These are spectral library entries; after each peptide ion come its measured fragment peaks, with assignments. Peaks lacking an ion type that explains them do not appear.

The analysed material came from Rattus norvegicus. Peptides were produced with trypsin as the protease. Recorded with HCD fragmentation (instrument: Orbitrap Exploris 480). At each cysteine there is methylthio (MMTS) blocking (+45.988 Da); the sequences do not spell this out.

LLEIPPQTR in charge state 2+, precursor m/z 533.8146
175.1188 30 y1
199.1805 43 a2
227.1752 40 b2
299.6682 26 y5^2
356.2178 39 b3
598.3303 100 y5
711.4165 20 y6
840.4564 38 y7
Conf.: high

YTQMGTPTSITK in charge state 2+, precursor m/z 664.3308
129.1020 18 y1-18
136.0757 73 imm. Y
147.1126 27 y1
215.1401 12 IT internal
230.1138 22 TQ internal
237.1229 42 a2
247.1075 18 b2-18
248.1611 21 y2
265.1182 19 b2
375.1658 34 b3-18
393.1760 25 b3
523.2703 46 y10-18^2
646.3792 85 y6
655.3294 18 parent-18^2
747.4307 17 y7
804.4450 100 y8
935.4850 88 y9
1046.5182 31 y10-17
1063.5481 26 y10
Conf.: high